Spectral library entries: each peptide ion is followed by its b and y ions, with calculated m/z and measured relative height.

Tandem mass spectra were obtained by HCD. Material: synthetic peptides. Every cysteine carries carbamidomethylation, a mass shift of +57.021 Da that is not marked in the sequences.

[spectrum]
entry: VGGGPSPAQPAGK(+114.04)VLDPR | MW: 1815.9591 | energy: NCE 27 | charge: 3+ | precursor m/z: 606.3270
157.0972  50 "b2+"
175.1190  20 "y1+"
214.1186  20 "b3+"
271.1401  50 "b4+"
272.1717  999 "y2+"
387.1987  20 "y3+"
449.7589  10 "y7++"
455.2249  40 "b6+"
500.2827  40 "y4+"
533.8038  80 "y9++"
599.3511  50 "y5+"
609.8149  20 "b13++"
623.3148  40 "b8+"
659.3491  10 "b14++"
681.8781  140 "y12++"
725.3940  20 "y13++"
751.3734  130 "b9+"
773.4046  90 "b16++"
773.9205  150 "y14++"
802.4312  30 "y15++"
830.9419  40 "y16++"
859.4526  90 "y17++"
898.5105  50 "y7+"
919.4632  20 "b11+"
969.5476  20 "y8+"
1066.6003  140 "y9+"

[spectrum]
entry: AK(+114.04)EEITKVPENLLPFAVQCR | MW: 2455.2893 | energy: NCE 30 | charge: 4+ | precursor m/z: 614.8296
175.1190  20 "y1+"
314.1823  40 "b2+"
335.1496  20 "y2+"
439.2211  500 "y7++"
443.2249  30 "b3+"
463.2082  90 "y3+"
495.7631  10 "y8++"
507.2849  10 "b8++"
555.8113  10 "b9++"
562.2766  120 "y4+"
572.2675  30 "b4+"
620.3326  90 "b10++"
633.3137  250 "y5+"
677.3541  500 "b11++"
685.3515  70 "b5+"
733.8961  450 "b12++"
780.3821  160 "y6+"
786.3992  30 "b6+"
790.4381  100 "b13++"
877.4349  999 "y7+"
914.4942  20 "b7+"
990.5189  10 "y8+"
1013.5626  110 "b8+"
1239.6580  10 "b10+"

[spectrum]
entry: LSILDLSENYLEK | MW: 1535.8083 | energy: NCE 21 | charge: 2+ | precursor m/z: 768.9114
147.1128  178 "y1+"
201.1234  222 "b2+"
276.1554  222 "y2+"
314.2074  599 "b3+"
389.2395  178 "y3+"
427.2915  400 "b4+"
542.3184  444 "b5+"
552.3028  111 "y4+"
612.3113  111 "y10++"
655.4025  244 "b6+"
666.3457  222 "y5+"
668.8534  444 "y11++"
712.3694  67 "y12++"
742.4345  67 "b7+"
795.3883  289 "y6+"
871.4771  22 "b8+"
882.4203  977 "y7+"
985.5201  22 "b9+"
995.5044  422 "y8+"
1110.5314  999 "y9+"
1148.5834  67 "b10+"
1223.6154  577 "y10+"
1261.6675  44 "b11+"
1336.6995  89 "y11+"
1390.7101  44 "b12+"
1423.7314  44 "y12+"

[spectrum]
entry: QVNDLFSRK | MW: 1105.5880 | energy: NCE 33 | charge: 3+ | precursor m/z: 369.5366
147.1128  90 "y1+"
195.6266  30 "y3++"
228.1343  30 "b2+"
269.1608  100 "y4++"
303.2139  50 "y2+"
325.7029  80 "y5++"
342.1772  10 "b3+"
383.2163  40 "y6++"
390.2459  599 "y3+"
457.2041  40 "b4+"
480.7485  10 "b8++"
537.3143  999 "y4+"
650.3984  220 "y5+"
765.4254  100 "y6+"
879.4683  40 "y7+"

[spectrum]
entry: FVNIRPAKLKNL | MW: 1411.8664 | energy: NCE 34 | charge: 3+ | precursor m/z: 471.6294
132.1019  160 "y1+"
246.1448  160 "y2+"
247.1441  210 "b2+"
361.1870  40 "b3+"
374.2398  190 "y3+"
392.2580  20 "y7++"
470.3085  100 "y8++"
487.3239  60 "y4+"
520.3242  10 "b9++"
526.8506  100 "y9++"
583.8720  999 "y10++"
584.3717  609 "b10++"
615.4188  20 "y5+"
630.3722  20 "b5+"
633.4062  420 "y11++"
783.5087  60 "y7+"
926.5571  10 "b8+"
939.6098  20 "y8+"
1039.6411  10 "b9+"

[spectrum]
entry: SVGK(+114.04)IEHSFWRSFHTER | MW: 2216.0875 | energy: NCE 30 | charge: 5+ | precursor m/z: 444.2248
175.1190  200 "y1+"
187.1077  180 "b2+"
203.1082  30 "y3++"
271.6377  30 "y4++"
304.1616  50 "y2+"
405.2092  190 "y3+"
451.5547  60 "y10+++"
497.2410  569 "y11+++"
540.2552  250 "y12+++"
542.2681  50 "y4+"
559.7781  220 "y8++"
577.9498  789 "y13+++"
633.3123  280 "y9++"
643.3198  20 "b10++"
658.6625  310 "y14+++"
676.8284  999 "y10++"
677.6696  80 "y15+++"
745.3578  539 "y11++"
776.3686  40 "y6+"
809.8791  430 "y12++"
866.4211  390 "y13++"